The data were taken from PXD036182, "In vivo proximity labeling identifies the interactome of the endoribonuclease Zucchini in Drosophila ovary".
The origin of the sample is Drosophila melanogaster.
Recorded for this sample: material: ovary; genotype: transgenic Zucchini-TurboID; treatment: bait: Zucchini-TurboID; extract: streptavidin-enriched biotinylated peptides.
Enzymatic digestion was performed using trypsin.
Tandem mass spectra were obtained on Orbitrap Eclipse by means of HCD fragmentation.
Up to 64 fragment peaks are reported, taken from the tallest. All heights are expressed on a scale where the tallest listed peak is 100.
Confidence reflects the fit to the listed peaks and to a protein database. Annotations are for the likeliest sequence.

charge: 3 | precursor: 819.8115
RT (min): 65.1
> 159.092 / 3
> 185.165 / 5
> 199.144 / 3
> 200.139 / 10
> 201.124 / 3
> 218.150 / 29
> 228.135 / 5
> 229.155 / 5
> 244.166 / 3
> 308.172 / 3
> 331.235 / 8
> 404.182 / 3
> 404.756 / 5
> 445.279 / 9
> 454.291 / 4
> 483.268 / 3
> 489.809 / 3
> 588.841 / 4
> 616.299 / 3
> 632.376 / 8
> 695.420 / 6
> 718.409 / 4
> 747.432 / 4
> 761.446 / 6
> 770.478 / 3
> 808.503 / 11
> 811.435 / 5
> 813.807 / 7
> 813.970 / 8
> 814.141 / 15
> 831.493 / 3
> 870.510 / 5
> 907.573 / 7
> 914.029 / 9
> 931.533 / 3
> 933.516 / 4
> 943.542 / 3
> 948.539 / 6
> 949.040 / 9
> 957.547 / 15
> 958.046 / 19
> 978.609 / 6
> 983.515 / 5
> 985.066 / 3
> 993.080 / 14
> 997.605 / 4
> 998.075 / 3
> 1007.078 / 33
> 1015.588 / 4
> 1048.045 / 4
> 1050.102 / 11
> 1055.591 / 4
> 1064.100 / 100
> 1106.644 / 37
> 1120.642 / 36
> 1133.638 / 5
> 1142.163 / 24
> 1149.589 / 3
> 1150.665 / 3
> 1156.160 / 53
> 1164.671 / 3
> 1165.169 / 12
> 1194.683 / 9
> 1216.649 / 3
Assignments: y_2-H2O (200.139), y_2-NH3 (201.124), y_2 (218.150), a_3 (228.135), y_3 (331.235), b_8(2+) (404.756), y_4 (445.279), b_9(2+) (454.291), b_5 (483.268), b_10(2+) (489.809), b_12-H2O(2+) (588.841), y_11(2+) (632.376), b_7 (695.420), y_7 (718.409), b_8 (808.503), p-H2O(3+) (813.807), b_15(2+) (813.970), p-NH3(3+) (814.141), y_8 (831.493), b_16(2+) (870.510), b_9 (907.573), b_17(2+) (914.029), y_17(2+) (931.533), b_18-H2O(2+) (948.539), b_18-NH3(2+) (949.040), b_18(2+) (957.547), b_18(2+) isotope (958.046), b_10 (978.609), b_19-H2O(2+) (998.075), b_19(2+) (1007.078), b_20-NH3(2+) (1055.591), b_20(2+) (1064.100), b_21(2+) (1120.642), y_10-NH3 (1133.638), y_10 (1150.665), b_22(2+) (1156.160), b_12 (1194.683)
Match: SAPARIVIVASELYRLSSVNLAK
Est. probability: 0.99
Mods: none; Formula: C110H189N31O32; Monoisotopic mass: 2456.4115 Da; Mass error: +0.5 ppm; Precursor neutral mass: 2456.413 Da; Stretches of unproven order: S1-R5, S11-E12, Y14-R15